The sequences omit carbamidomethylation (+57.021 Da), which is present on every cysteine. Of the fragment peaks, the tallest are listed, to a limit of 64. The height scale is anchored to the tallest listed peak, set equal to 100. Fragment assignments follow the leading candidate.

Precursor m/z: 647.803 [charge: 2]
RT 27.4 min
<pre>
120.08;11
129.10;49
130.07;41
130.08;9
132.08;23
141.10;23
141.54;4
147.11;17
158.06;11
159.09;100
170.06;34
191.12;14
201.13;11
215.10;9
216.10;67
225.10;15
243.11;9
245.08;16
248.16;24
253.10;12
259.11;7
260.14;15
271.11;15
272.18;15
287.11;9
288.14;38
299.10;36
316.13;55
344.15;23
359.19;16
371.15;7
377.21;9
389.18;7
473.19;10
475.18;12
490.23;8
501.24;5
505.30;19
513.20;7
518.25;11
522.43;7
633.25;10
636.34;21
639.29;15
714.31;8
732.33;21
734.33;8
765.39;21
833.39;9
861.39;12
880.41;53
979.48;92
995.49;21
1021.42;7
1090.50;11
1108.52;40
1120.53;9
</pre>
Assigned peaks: {"129.10": "y1-H2O", "130.08": "y1-NH3", "147.11": "y1", "159.09": "imm. W", "215.10": "internal-VD", "245.08": "internal-DE", "248.16": "y2", "260.14": "internal-MK", "288.14": "a2", "316.13": "b2", "344.15": "internal-EVD", "359.19": "y3-H2O", "377.21": "y3", "473.19": "internal-EVDE", "505.30": "y4", "636.34": "y5", "639.29": "p-NH3++", "765.39": "y6", "880.41": "y7", "979.48": "y8", "1090.50": "y9-H2O", "1108.52": "y9"}
Call: WEVDEMKETK (99%)
Modified residues: none
Molecular formula: C56H87N13O20S
Explained intensity: 56%
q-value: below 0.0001
Source protein: Calnexin (Canx, P35564)
Species: Mus musculus
Order taken from the database: none

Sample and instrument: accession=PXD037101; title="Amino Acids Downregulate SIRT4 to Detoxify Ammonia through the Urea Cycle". In terms of species, the sample is from Mus musculus. The sample: material: liver; extract: carbamyl-lysine peptide immunoenrichment. The digestion used trypsin. Fragment spectra were generated by HCD and measured on Orbitrap Fusion Lumos.